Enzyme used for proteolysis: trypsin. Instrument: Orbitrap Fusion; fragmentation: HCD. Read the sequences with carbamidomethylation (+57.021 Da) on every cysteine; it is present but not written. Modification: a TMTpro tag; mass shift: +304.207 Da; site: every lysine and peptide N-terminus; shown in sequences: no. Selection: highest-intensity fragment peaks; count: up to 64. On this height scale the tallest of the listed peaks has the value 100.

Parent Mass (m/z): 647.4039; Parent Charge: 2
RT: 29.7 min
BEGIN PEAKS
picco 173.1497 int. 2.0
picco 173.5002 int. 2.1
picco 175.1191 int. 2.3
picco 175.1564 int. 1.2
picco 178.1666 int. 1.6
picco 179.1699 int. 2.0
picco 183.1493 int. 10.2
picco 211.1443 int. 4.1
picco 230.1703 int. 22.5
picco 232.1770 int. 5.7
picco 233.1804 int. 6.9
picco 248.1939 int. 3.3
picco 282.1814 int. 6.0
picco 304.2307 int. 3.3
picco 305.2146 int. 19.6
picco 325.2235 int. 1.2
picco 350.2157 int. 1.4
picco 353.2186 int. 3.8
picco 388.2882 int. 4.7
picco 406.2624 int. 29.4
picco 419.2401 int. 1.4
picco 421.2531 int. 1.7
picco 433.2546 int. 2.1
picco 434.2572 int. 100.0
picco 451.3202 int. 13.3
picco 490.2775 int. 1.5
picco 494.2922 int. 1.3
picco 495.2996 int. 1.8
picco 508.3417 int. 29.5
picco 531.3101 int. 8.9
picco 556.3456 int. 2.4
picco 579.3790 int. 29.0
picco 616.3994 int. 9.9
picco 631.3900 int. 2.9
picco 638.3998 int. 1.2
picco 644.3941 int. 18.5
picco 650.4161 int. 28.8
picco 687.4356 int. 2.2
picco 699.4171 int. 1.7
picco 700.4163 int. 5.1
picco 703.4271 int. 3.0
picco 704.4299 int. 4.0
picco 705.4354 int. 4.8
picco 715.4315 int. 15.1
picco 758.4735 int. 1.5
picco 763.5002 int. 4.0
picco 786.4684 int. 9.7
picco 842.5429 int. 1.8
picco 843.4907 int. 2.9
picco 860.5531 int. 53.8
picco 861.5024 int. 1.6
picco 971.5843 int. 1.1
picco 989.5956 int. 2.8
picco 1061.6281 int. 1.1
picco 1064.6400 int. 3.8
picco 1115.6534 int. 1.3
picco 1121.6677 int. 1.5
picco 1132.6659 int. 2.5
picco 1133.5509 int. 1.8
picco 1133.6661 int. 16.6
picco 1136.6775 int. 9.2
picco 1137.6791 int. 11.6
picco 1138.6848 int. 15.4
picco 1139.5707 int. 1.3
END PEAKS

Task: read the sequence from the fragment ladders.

Precursor record: m/z 647.4039 | charge 2+ | neutral mass 1292.793 Da.

y series, C-terminal end first, starting from the mass of water plus a proton (19.018):
y1 451.3202: +432.3024 = K(+304.21)
y2 508.3417: +57.0215 = G
y3 579.3790: +71.0373 = A
y4 650.4161: +71.0371 = A
y5 763.5002: +113.0841 = L/I
y6 860.5531: +97.0529 = P
Final y -> MH+: 433.25 = E with the terminal +304.21

b ladder, starting at 1.007 for a proton, read from the N-terminus:
b1 434.2572: +433.2499 = E with the terminal +304.21
b2 531.3101: +97.0529 = P
b3 644.3941: +113.0840 = L/I
b4 715.4315: +71.0374 = A
b5 786.4684: +71.0369 = A
b6 843.4907: +57.0223 = G
What remains between the final b ion and the whole peptide (MH+, less water)? 432.30 = K(+304.21)

The matched sequence, EPIAAGK, has a theoretical mass of 1292.795 Da. Telling L from I takes more than these masses.

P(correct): 90%
Close rivals: EPLAAGK (prob. 5%)
Fragment matches for the leading candidate: 183.1493 int. PI-CO; 211.1443 int. PI; 282.1814 int. PIA; 305.2146 tag ion; 353.2186 int. PIAA; 406.2624 a1; 434.2572 b1; 451.3202 y1; 508.3417 y2; 531.3101 b2; 579.3790 y3; 616.3994 a3; 638.3998 precursor-H2O(2+); 644.3941 b3; 650.4161 y4; 687.4356 a4; 715.4315 b4; 758.4735 a5; 763.5002 y5; 786.4684 b5; 843.4907 b6; 860.5531 y6